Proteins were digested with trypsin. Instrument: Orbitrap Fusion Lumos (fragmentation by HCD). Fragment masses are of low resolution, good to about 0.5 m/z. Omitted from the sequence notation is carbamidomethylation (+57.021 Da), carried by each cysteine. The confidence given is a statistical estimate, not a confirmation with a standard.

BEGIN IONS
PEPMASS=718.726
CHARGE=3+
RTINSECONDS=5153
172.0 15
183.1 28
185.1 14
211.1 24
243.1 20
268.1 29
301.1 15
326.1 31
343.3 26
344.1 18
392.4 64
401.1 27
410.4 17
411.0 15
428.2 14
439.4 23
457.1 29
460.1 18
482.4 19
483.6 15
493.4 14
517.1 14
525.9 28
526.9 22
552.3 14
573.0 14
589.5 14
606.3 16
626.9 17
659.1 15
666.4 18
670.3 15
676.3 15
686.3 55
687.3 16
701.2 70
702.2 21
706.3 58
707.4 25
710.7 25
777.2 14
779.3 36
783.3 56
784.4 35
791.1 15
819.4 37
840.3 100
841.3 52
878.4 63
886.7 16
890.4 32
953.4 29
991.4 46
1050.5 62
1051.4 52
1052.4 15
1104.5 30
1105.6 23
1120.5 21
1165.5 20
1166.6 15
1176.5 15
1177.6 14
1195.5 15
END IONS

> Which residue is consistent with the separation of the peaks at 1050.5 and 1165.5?
Taking the difference yields 115.0, in agreement with aspartate (D), residue mass 115.0.

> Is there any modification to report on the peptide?
Negative.

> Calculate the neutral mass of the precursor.
2153.156 Da, calculated as (m/z − 1.00728) × 3.

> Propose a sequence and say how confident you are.
PVEIGPILAVDPLGPPTSPER (high)

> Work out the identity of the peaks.
| m/z | ion |
|---|---|
| 840.3 | y8 |
| 392.4 | y7++ |
| 1050.5 | y10 |
| 706.3 | b7 |
| 783.3 | y7 |
| 686.3 | y6 |
| 1051.4 | y10 13C |
| 841.3 | y8 13C |
| 819.4 | b8 |
| 784.4 | y7 13C |
| 890.4 | b9 |
| 326.1 | b3 |
| 1104.5 | b11 |
| 953.4 | y9 |
| 525.9 | y10++ |
| 401.1 | y3 |
| 707.4 | b7 13C |
| 1105.6 | b11 13C |
| 1165.5 | y11 |
| 687.3 | y6 13C |
| 1166.6 | y11 13C |

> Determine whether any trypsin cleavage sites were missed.
None present.

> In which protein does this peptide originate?
Titin (TTN, Q8WZ42), residues 16207 to 16227.

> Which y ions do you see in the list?
y3, y6, y7, y8, y9, y10 and y11.

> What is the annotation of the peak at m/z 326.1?
The identity of the m/z 326.1 peak is b3: the first 3 residues (PVE), charge 1+.